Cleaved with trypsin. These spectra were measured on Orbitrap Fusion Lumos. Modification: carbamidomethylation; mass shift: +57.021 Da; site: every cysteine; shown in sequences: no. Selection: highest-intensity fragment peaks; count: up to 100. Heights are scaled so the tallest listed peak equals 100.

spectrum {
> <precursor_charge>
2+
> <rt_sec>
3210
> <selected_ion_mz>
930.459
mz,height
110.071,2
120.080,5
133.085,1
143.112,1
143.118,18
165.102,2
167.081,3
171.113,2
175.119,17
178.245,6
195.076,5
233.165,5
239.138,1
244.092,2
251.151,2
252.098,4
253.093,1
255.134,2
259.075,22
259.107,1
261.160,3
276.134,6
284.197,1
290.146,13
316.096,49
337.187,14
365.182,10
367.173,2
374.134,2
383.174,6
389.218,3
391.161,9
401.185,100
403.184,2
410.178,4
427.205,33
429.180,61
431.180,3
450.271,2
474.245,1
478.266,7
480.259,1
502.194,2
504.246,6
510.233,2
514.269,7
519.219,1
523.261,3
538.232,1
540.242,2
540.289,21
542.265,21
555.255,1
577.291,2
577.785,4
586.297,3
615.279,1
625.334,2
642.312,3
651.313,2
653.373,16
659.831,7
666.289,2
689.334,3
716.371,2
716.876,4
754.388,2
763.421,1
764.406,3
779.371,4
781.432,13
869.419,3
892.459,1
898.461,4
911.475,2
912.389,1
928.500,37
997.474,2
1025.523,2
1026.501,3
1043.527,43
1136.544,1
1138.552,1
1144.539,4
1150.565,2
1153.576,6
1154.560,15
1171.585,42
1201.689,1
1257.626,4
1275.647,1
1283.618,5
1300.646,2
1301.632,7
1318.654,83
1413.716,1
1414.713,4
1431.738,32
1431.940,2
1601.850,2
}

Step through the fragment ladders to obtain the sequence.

Precursor record: m/z 930.459 | charge 2+ | neutral mass 1858.903 Da.

y fragments, read from the C-terminus, starting with one water and one proton (19.018):
y1 175.119: +156.101 = R
y2 290.146: +115.027 = D
y3 427.205: +137.059 = H
y4 540.289: +113.084 = L/I
y5 653.373: +113.084 = L/I
y6 781.432: +128.059 = Q
y7 928.500: +147.068 = F
y8 1043.527: +115.027 = D
y9 1171.585: +128.058 = Q
y10 1318.654: +147.069 = F
y11 1431.738: +113.084 = L/I
y13 1601.850: +170.112 = a gap that could be A + V, or G + L/I
From the final y ion to the whole peptide (MH+): 258.06 = an open gap

We read the b series from the N-terminus, starting from a proton (1.007):
b2 259.075: +258.068 = perhaps E + E
b3 316.096: +57.021 = G
b4 429.180: +113.084 = L/I
b5 542.265: +113.085 = L/I
b6 689.334: +147.069 = F

Putting the steps together: <258.068>GLLFQDFQLLHDR. This is not a full sequence. L = Leu or Ile.

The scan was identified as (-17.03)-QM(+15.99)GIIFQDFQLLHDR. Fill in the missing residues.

- (-17.03)-QM(+15.99): calculated 258.067, observed 258.068
Total: 1858.904 Da calculated, 1858.903 Da from the precursor.

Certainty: high, 99%
Matched peaks:
110.071: Imm-H
120.080: Imm-F
143.118: int. GI-28
171.113: int. GI
175.119: y1
195.076: b2-64
233.165: int. IF-28
244.092: int. QD
251.151: int. LH
252.098: b3-64
253.093: int. HD
259.075: b2
261.160: int. IF
276.134: int. FQ
284.197: int. GII
290.146: y2
316.096: b3
365.182: b4-64
389.218: int. IFQ
391.161: int. FQD
401.185: a4
410.178: y3-17
427.205: y3
429.180: b4
478.266: b5-64
504.246: int. IFQD
514.269: a5
519.219: int. QDFQ
523.261: y4-17
538.232: int. FQDF
540.289: y4
542.265: b5
577.291: y9-18^2+
577.785: y9-17^2+
586.297: y9^2+
625.334: b6-64
651.313: y10-17^2+
653.373: y5
659.831: y10^2+
689.334: b6
716.371: y11^2+
763.421: y6-18
764.406: y6-17
781.432: y6
898.461: prec-64^2+
911.475: y7-17
928.500: y7
1025.523: y8-18
1026.501: y8-17
1043.527: y8
1153.576: y9-18
1154.560: y9-17
1171.585: y9
1300.646: y10-18
1301.632: y10-17
1318.654: y10
1413.716: y11-18
1414.713: y11-17
1431.738: y11
1601.850: y13